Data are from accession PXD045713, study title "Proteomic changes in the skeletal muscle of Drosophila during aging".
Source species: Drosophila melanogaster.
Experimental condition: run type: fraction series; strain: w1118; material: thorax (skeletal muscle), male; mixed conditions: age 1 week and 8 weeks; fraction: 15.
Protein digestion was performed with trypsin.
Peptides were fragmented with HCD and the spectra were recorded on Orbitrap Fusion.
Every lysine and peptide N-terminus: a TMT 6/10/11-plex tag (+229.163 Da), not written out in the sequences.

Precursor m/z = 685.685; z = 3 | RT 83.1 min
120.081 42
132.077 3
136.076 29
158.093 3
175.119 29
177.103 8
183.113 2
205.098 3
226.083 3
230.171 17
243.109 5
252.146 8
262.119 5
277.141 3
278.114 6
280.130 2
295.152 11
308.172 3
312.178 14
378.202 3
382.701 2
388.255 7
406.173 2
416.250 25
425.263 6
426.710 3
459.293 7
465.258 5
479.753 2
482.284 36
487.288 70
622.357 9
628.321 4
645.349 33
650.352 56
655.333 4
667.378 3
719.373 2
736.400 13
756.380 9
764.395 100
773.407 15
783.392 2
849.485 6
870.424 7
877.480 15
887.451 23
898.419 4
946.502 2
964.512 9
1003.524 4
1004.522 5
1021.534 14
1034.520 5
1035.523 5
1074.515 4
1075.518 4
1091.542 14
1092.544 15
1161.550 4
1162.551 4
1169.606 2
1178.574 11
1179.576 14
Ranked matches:
1. WAYNLSGFNQYGLHR	99%
Chemical formula: C93[13C]4H136N25[15N]O24; Intensity explained: 94%; Cleavages seen: 14 of 14; From protein: Cytochrome b-c1 complex subunit 7 (UQCR-14, Q9VXI6); Organism: Drosophila melanogaster; Neutral mass: 2054.033 Da
What each peak is: 175.119: y1 | 312.178: y2 | 425.263: y3 | 482.284: y4 | 645.349: y5 | 773.407: y6 | 887.451: y7 | 1034.520: y8 | 1091.542: y9 | 1178.574: y10 | 416.250: b1 | 487.288: b2 | 650.352: b3 | 764.395: b4 | 877.480: b5 | 964.512: b6 | 1021.534: b7 | 158.093: y1-NH3 | 295.152: y2-NH3 | 465.258: y4-NH3 | 628.321: y5-NH3 | 756.380: y6-NH3 | 870.424: y7-NH3 | 1074.515: y9-NH3 | 1161.550: y10-NH3 | 946.502: b6-H2O | 1003.524: b7-H2O | 388.255: a1 | 459.293: a2 | 622.357: a3 | 736.400: a4 | 849.485: a5 | 177.103: internal GF-CO | 205.098: internal GF | 243.109: internal NQ | 262.119: internal FN | 278.114: internal YN | 308.172: internal GLH | 406.173: internal NQY | 120.081: imm. F | 136.076: imm. Y | 230.171: intact tag | 1004.522: b7-H2O iso1 | 1035.523: y8 iso1 | 1075.518: y9-NH3 iso1 | 1092.544: y9 iso1 | 1162.551: y10-NH3 iso1 | 1179.576: y10 iso1